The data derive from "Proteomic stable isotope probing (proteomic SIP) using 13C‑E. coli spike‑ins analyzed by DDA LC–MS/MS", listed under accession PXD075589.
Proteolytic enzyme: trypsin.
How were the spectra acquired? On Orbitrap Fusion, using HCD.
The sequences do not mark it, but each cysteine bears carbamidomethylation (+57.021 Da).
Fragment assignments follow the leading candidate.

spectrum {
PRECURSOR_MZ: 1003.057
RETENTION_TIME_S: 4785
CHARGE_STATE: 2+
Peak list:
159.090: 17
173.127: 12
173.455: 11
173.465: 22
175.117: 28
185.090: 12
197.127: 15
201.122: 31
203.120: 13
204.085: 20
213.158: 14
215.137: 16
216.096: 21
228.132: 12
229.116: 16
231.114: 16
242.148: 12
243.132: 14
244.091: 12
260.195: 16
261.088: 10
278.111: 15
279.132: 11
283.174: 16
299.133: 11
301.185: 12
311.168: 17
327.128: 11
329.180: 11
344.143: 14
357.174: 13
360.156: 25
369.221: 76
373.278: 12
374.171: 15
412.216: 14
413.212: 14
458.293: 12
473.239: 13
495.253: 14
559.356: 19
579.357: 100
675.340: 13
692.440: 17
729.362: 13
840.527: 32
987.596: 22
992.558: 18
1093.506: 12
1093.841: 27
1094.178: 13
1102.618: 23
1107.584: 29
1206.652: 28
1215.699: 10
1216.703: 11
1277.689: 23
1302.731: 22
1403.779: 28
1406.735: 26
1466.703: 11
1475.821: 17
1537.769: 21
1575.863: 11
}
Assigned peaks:
m/z 159.090: imm(W)
m/z 216.096: b3
m/z 260.195: y2
m/z 301.185: a4
m/z 311.168: b4-H2O
m/z 329.180: b4
m/z 373.278: y3
m/z 412.216: b5-H2O
m/z 473.239: int(LDFP)
m/z 559.356: y4
m/z 840.527: y7
m/z 987.596: y8
m/z 1102.618: y9
m/z 1215.699: y10
m/z 1216.703: y10+i
m/z 1302.731: y11
m/z 1403.779: y12
m/z 1575.863: y14
Match: AGSITTATSLDFPALWLLK, 0.99
Modified residues: none; Calculated mass: 2004.0932 Da; Bonds covered: 12 of 18